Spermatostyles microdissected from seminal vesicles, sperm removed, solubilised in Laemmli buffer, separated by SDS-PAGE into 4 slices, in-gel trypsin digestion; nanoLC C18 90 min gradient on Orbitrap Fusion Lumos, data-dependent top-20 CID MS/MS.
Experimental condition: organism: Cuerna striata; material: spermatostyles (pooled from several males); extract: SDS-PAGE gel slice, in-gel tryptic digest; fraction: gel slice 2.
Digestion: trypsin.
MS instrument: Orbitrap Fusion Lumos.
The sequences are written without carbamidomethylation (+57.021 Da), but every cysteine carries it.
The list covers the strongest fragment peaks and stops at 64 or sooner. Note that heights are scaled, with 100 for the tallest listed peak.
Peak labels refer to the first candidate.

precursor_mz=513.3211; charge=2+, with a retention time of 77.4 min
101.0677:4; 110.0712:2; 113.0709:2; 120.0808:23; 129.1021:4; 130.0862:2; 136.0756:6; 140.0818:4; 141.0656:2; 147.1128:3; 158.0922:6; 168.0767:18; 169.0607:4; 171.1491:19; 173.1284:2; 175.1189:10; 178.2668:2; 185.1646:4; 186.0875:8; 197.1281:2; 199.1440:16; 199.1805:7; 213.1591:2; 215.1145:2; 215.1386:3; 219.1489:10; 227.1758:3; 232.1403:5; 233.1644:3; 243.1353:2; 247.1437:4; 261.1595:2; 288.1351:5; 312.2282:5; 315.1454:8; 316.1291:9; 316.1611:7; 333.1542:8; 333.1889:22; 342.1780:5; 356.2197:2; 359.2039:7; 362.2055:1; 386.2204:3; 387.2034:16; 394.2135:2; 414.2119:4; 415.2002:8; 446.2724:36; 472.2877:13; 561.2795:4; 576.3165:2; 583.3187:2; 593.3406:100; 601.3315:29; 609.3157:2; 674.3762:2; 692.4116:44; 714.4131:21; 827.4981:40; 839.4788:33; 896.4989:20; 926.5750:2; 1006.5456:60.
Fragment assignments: 827.4981 [y7], 601.3315 [y5], 714.4131 [y6], 171.1491 [a2], 199.1440 [b2], 472.2877 [y4], 175.1189 [y1], 359.2039 [y3], 158.0922 [y1-NH3], 312.2282 [b3], 342.1780 [y3-NH3], 356.2197 [internal LIE], 583.3187 [y5-H2O], 926.5750 [y8]
Sequence: VVLIEIPSR (confidence 0.99)
Calculated monoisotopic mass: 1024.6281 Da | Share of listed intensity explained: 25% | Cleavages seen: 7 of 8 | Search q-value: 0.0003 | Measured neutral mass: 1024.628 Da | Order not shown by the fragments: P7-S8
Likely also present: QGFVFITGR (2+, m/z 512.78): 186.0875 [b2], 232.1403 [y2], 333.1542 [b3], 333.1889 [y3], 446.2724 [y4], 593.3406 [y5], 692.4116 [y6], 839.4788 [y7], 896.4989 [y8]